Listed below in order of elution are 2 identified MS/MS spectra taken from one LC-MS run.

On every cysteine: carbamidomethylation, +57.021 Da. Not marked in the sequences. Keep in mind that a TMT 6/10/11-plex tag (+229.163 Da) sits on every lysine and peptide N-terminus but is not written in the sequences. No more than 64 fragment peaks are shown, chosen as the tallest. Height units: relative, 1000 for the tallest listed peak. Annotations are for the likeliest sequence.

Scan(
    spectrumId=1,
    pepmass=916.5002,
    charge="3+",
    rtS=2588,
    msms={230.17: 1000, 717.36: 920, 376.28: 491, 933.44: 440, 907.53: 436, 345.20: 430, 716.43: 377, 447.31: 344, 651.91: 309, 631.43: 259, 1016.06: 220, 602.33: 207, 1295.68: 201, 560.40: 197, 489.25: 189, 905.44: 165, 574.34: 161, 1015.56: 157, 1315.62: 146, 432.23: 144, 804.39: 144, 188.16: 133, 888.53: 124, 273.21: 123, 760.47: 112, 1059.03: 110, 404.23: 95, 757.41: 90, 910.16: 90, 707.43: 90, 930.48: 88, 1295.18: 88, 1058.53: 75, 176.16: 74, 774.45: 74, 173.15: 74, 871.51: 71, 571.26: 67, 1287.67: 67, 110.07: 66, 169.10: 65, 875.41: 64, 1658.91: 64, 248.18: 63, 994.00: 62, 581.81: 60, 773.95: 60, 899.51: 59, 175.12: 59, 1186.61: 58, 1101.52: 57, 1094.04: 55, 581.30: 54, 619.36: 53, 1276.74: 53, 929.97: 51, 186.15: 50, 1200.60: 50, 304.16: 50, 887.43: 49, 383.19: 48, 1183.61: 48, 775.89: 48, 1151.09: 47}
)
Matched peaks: y1 at 376.28, y2 at 447.31, y3 at 560.40, y4 at 631.43, y5 at 760.47, y6 at 888.53, y8^2 at 651.91, y9^2 at 716.43, y10^2 at 773.95, y13^2 at 907.53, y15^2 at 1015.56, b1 at 345.20, b2 at 432.23, b3 at 489.25, b4 at 602.33, b5 at 717.36, b6 at 804.39, b7 at 933.44, b9 at 1101.52, b10 at 1200.60, b11 at 1315.62, b14^2 at 929.97, b15^2 at 994.00, b16^2 at 1058.53, b17^2 at 1094.04, y6-17 at 871.51, y9-18^2 at 707.43, a2 at 404.23, a4 at 574.34, a7 at 905.44, p-18^3 at 910.16, int PA at 169.10, int PAVD at 383.19, tag ion at 230.17, y10^2 M+1 at 774.45, b14^2 M+1 at 930.48, y15^2 M+1 at 1016.06, b16^2 M+1 at 1059.03
Best candidate: DSGLDSEPAVDEGKQEALAK picked at isotope +1 - 0.99
Bond coverage: 17 of 19
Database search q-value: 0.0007
Order not shown by the fragments: P8-A9, G13-K14

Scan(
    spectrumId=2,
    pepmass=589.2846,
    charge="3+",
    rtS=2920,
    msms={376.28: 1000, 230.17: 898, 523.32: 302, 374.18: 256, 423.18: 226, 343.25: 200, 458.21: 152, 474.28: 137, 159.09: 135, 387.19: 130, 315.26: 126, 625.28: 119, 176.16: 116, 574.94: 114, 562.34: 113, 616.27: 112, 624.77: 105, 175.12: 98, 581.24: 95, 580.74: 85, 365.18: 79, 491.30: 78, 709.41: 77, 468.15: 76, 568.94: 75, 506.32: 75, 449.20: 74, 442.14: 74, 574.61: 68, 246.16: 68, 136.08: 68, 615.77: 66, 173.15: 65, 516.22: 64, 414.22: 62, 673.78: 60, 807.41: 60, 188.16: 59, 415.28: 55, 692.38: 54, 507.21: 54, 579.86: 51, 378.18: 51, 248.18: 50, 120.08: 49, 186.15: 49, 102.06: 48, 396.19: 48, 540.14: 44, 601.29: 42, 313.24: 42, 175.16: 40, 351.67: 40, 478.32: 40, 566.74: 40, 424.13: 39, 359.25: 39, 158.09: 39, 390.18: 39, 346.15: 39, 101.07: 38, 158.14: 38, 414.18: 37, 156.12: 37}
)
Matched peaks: y1 at 376.28, y2 at 491.30, y2^2 at 246.16, y3 at 562.34, y5^2 at 458.21, b1 at 343.25, b2 at 506.32, y1-17 at 359.25, y2-17 at 474.28, y5-18^2 at 449.20, y6-17^2 at 507.21, a1 at 315.26, a2 at 478.32, int DWE(ca)A at 540.14, imm(E) at 102.06, imm(Y) at 136.08, imm(W) at 159.09, tag ion at 230.17
Best candidate: LYTEDWEADK with a calcium ion in place of two protons (+37.947 Da) (unlocalised) - 0.90

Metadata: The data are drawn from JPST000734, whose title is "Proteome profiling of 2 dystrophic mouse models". This one is from Mus musculus. Proteome profiling of tibialis anterior muscle from wild-type C57BL/6 mice and two dystrophin-deficient Duchenne muscular dystrophy models (mdx and mdx52) at three ages, with three mice per group. Each age was analysed as one TMT10 set containing all three genotypes, then fractionated by peptide isoelectric focusing. Conditions of this sample: strain: C57BL/6 background; material: tibialis anterior muscle; health: mixed: healthy and Duchenne muscular dystrophy models; time: 16 weeks of age; multiplexed genotypes: wild type, mdx, mdx52 (3 mice each); fraction: IEF fraction 16. Digestion was done with trypsin. For these measurements the instrument was Q Exactive and fragmentation was done by HCD.